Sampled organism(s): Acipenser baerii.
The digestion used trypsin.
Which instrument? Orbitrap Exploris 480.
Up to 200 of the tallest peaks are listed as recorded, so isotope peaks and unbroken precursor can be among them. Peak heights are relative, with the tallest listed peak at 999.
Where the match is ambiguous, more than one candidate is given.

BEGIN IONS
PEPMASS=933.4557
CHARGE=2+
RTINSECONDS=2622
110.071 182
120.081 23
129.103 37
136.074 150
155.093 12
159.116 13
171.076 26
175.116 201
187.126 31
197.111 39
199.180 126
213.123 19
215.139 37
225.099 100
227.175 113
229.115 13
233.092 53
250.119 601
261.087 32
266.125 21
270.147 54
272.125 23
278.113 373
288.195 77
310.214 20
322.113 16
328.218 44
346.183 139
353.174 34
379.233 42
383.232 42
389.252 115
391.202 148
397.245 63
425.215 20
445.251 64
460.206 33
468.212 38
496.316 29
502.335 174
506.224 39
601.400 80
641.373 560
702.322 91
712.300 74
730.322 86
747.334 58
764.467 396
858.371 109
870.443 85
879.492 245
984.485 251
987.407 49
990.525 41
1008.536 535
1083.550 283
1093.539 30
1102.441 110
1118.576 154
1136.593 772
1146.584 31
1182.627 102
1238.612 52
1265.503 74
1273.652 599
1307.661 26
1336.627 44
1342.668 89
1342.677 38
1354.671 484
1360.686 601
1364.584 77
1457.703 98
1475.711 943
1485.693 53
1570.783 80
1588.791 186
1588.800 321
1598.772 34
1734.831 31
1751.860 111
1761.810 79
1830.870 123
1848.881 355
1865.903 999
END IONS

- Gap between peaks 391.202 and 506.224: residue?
  Delta = 115.022; match: aspartate (D) (residue mass 115.027).

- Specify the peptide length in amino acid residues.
  The peptide is 15 residues long.

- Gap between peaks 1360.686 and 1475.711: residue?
  Measured gap 115.025 versus residue mass 115.027: a match to aspartate (D).

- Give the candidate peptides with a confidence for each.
  NYIDSHQEDYVLTLR 99%

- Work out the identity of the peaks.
  175.116	y1
389.252	y3
502.335	y4
601.400	y5
764.467	y6
879.492	y7
1008.536	y8
1136.593	y9
1273.652	y10
1360.686	y11
1475.711	y12
1588.800	y13
1751.860	y14
278.113	b2
391.202	b3
506.224	b4
730.322	b6
858.371	b7
987.407	b8
1102.441	b9
1265.503	b10
1364.584	b11
990.525	y8-H2O
1118.576	y9-H2O
1342.677	y11-H2O
1457.703	y12-H2O
1570.783	y13-H2O
1734.831	y14-NH3
261.087	b2-NH3
712.300	b6-H2O
250.119	a2
702.322	a6
1865.903	prec
215.139	LT internal
225.099	SH internal
266.125	HQ internal
110.071	immonium H
136.074	immonium Y